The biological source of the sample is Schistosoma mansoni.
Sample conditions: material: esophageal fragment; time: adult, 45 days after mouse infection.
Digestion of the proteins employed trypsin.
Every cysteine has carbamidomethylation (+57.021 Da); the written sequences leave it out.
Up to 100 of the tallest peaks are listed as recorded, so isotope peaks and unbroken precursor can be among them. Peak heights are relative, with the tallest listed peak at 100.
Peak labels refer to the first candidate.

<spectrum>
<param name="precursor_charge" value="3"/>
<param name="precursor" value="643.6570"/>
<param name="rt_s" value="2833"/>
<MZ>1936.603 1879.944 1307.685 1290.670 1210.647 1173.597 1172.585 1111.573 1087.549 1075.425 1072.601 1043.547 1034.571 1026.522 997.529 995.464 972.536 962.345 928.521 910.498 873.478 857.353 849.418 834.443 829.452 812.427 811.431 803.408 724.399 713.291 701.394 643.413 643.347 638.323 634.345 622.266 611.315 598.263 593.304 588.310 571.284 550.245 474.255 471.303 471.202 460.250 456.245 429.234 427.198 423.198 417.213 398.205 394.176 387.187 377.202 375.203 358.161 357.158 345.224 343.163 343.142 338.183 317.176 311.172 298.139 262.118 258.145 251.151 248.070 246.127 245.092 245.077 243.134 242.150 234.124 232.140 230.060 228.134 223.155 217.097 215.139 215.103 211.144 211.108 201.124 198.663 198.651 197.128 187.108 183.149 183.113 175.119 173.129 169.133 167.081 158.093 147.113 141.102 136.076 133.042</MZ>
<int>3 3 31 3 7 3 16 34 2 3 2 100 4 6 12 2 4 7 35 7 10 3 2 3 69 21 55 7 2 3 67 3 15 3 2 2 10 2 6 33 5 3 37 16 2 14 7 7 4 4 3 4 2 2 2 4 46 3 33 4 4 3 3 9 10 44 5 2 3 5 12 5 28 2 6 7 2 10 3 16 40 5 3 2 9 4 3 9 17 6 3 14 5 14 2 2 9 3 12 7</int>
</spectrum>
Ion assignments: y1 +K = 147.113, y3 +TE = 377.202, y4 +P = 474.255, y5 +H = 611.315, y6 +L = 724.399, y7 +S = 811.431, y8 +V = 910.498, y9 +S = 997.529, y10 +N = 1111.573, y11 +V = 1210.647, y12 +P = 1307.685, b2 +FN = 262.118, b3 +L = 375.203, b5 +SC = 622.266, y2-H2O = 258.145, y4-H2O = 456.245, y5-H2O = 593.304, y12-NH3 = 1290.670, b2-NH3 = 245.092, a2 = 234.124, int(PVN) = 311.172, int(SLH) = 338.183, int(CPV) = 357.158, int(PVNS) = 398.205, int(CPVN) = 471.202, imm(C(cam)) = 133.042
Likeliest peptide: FNLSCPVNSVSLHPTEK, probability 0.99
Modified residues: only the fixed ones
Monoisotopic mass: 1927.9462 Da
Backbone bonds with an ion: 13 of 16
Another precursor seems to contribute: LEDVQLQDLGR (2+, m/z 643.34): y1 = 175.119, y2 = 232.140, b2 = 243.134, y3 = 345.224, b3 = 358.161, y4 = 460.250, y5 = 588.310, y6 = 701.394, y7 = 829.452, y8 = 928.521, y9 = 1043.547, y10 = 1172.585